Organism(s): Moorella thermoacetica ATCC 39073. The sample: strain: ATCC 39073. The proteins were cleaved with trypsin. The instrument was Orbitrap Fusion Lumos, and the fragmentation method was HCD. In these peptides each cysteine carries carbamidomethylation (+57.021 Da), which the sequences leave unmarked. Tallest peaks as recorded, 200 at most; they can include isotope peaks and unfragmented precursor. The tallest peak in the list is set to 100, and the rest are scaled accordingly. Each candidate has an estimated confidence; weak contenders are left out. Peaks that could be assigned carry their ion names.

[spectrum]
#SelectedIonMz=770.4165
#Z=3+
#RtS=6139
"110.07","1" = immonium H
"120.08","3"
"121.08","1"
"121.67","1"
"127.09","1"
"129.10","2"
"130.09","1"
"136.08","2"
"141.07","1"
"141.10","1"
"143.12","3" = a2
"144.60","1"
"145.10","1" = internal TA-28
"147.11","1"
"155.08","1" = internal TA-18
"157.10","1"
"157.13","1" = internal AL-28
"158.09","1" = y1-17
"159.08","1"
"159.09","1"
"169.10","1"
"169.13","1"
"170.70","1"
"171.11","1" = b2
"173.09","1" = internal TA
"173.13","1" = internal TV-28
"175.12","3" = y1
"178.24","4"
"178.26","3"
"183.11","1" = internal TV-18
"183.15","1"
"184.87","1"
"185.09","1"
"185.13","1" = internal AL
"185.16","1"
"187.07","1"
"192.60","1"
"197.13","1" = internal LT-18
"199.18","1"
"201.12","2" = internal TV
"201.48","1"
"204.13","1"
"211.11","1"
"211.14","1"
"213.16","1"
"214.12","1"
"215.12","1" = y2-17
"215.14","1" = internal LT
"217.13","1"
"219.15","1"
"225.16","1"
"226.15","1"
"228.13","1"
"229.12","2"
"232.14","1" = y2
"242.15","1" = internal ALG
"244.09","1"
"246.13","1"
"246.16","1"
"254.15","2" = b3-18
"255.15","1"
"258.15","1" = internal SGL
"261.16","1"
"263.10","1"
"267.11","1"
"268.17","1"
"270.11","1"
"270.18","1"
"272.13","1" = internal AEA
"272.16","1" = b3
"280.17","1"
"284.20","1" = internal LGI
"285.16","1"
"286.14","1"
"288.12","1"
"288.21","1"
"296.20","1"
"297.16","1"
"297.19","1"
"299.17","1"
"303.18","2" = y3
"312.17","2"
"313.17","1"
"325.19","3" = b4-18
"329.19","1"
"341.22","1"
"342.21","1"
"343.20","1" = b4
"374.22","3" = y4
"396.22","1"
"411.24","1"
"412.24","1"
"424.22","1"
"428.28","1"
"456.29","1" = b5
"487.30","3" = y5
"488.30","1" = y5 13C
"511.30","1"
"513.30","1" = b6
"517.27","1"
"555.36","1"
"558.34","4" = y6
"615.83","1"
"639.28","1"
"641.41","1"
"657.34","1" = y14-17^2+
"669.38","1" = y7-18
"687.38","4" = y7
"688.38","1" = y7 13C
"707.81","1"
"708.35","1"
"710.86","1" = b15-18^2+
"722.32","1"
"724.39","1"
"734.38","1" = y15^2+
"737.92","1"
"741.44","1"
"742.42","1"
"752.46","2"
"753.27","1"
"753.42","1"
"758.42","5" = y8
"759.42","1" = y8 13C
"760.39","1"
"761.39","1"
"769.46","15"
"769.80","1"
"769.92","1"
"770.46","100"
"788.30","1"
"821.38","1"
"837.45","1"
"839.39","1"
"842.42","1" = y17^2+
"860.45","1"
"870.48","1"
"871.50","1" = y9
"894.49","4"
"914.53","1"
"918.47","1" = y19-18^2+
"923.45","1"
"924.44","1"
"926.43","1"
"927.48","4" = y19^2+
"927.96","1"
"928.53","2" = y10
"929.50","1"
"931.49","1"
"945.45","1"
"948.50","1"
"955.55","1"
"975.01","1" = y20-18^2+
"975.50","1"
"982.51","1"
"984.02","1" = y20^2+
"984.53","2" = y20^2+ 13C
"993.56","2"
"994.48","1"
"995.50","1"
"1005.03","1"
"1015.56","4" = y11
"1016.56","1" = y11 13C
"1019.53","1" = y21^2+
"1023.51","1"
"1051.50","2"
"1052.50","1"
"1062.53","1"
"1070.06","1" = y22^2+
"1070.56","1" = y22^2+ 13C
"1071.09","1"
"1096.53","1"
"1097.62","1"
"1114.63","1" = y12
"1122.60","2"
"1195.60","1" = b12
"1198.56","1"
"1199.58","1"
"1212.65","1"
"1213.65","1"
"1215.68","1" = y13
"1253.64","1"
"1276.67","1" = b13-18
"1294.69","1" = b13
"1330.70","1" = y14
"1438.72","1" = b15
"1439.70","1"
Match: GLTALGITDHDTVSGLAEALAAGR (0.90)
Molecular formula: C98H165N29O35 | Calculated mass: 2308.2023 Da | Backbone bonds with an ion: 21 of 23 | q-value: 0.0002 | Measured neutral mass: 2308.228 Da | Order not shown by the fragments: G1-L2, T8-D9